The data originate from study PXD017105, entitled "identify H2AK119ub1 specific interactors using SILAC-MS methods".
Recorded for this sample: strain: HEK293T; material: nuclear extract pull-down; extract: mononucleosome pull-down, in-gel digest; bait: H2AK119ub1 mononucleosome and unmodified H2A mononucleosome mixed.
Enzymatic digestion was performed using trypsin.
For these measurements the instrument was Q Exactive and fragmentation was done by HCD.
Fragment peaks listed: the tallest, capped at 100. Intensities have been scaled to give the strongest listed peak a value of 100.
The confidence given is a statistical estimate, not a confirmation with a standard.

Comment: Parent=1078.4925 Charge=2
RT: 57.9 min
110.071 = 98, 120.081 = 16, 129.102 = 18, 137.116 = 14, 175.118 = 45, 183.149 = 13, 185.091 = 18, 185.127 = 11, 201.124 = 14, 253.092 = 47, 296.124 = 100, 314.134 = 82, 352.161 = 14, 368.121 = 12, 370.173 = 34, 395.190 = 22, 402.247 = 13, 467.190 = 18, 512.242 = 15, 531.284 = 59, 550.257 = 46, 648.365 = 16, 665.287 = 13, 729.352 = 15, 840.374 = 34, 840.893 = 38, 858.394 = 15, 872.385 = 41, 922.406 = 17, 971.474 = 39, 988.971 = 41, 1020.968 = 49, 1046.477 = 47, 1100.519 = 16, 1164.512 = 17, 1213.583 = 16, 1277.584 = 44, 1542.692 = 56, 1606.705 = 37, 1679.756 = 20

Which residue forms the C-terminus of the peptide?
Arginine [R].

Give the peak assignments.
{"110.07": "imm. H", "175.12": "y1", "185.09": "a2", "201.12": "internal TV", "253.09": "internal HD", "296.12": "b3-H2O", "314.13": "b3", "352.16": "internal VHD", "395.19": "b4-H2O", "402.25": "y3", "531.28": "y4", "550.26": "b5", "665.29": "b6", "729.35": "y6-CH4SO", "858.39": "y7-CH4SO", "872.39": "y14^2", "922.41": "y7", "971.47": "y8-CH4SO", "988.97": "y17-CH4SO^2", "1020.97": "y17^2", "1100.52": "y9-CH4SO", "1164.51": "y9", "1277.58": "y10", "1606.71": "y13"}

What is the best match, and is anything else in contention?
1) DPTVHDDVLELEM[+15.9949]DELNR (confidence 99%)

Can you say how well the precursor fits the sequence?
Taking 1078.4942 as the calculated m/z, the error equals -1.6 ppm.

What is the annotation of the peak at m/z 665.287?
mz=665.287; ion=b6; description=the first 6 residues (DPTVHD), charge 1+

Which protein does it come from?
DNA-dependent protein kinase catalytic subunit (PRKDC, P78527), residues 2073 to 2090.